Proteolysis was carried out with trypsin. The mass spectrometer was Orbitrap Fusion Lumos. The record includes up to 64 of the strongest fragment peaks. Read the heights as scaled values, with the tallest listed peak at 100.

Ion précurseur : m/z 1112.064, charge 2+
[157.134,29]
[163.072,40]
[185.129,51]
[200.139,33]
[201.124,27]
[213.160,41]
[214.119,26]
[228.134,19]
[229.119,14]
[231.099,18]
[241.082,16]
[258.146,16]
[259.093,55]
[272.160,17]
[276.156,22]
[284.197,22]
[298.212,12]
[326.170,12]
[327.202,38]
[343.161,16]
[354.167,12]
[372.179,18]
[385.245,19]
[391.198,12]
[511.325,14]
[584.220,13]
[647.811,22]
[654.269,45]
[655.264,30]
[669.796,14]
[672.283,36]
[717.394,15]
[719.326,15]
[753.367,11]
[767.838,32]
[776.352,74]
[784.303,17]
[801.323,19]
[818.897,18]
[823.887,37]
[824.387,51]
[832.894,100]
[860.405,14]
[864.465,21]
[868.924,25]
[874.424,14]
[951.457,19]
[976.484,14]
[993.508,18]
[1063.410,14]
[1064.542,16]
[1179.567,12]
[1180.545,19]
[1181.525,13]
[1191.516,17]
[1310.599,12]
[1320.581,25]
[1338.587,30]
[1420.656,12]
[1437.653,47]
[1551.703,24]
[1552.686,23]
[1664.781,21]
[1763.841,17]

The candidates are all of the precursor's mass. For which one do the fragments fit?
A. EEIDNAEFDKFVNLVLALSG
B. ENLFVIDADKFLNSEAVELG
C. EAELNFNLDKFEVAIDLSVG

Best fit: A

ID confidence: 99%
Identified fragments:
  157.134 internal-LA-CO
  163.072 y2
  185.129 internal-LA
  200.139 internal-NL-CO
  201.124 internal-LS
  213.160 internal-LV
  214.119 internal-VN
  228.134 internal-NL
  229.119 internal-ID
  231.099 a2
  241.082 b2-H2O
  258.146 y3-H2O
  259.093 b2
  272.160 internal-ALS
  276.156 y3
  284.197 internal-VLA
  298.212 internal-LAL
  327.202 internal-VNL
  343.161 internal-IDN
  354.167 b3-H2O
  372.179 b3
  385.245 internal-LALS
  391.198 internal-FDK
  584.220 b5-NH3
  654.269 b6-H2O
  655.264 b6-NH3
  669.796 b11 2+
  672.283 b6
  719.326 b12 2+
  767.838 b13-NH3 2+
  776.352 b13 2+
  784.303 b7-NH3
  801.323 b7
  823.887 b14-H2O 2+
  824.387 b14-NH3 2+
  832.894 b14 2+
  1191.516 b10
  1320.581 b11-H2O
  1338.587 b11
  1437.653 b12
  1551.703 b13
  1664.781 b14
  1763.841 b15